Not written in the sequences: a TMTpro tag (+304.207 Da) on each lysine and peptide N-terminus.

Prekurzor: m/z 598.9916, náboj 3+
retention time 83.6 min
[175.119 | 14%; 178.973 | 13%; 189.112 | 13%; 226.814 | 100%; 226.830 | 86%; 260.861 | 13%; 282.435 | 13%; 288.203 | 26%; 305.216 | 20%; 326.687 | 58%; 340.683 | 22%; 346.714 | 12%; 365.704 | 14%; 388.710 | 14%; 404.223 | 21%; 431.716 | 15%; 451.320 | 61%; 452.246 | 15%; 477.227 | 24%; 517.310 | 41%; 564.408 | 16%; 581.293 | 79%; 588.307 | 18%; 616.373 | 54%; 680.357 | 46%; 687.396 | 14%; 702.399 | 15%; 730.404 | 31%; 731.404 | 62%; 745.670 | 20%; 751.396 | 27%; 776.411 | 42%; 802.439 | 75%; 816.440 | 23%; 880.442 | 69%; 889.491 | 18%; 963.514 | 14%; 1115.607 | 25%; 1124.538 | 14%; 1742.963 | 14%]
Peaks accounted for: 175.119 (y1), 305.216 (cleaved tag), 404.223 (y3), 452.246 (b1), 517.310 (y4), 581.293 (b2), 616.373 (y5), 680.357 (b3), 687.396 (b4-CH4SO), 731.404 (y6), 751.396 (b4), 802.439 (y7), 816.440 (b5-CH4SO), 880.442 (b5), 1115.607 (y10)
Best hit: M[Oxidation]EVAELADVLTQR - almost certain, 99%
Modified residues: oxidation on M1
Chemical formula: C70[13C]7H132N18[15N]2O26S
Calculated monoisotopic mass: 1793.9518 Da
Error: +0.7 ppm
Explained intensity: 46%
From protein: ATP-dependent RNA helicase (deaD, Q6MN50)
Measured neutral mass: 1793.953 Da
Stretches of unproven order: T11-Q12

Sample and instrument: The sample derives from Bdellovibrio bacteriovorus HD100. Conditions of this sample: strain: HD100 and K-12 MG1655; material: cell pellet; genotype: wild type; medium: Ca/HEPES buffer. Proteolysis was carried out with trypsin. For these measurements the instrument was Orbitrap Fusion Lumos.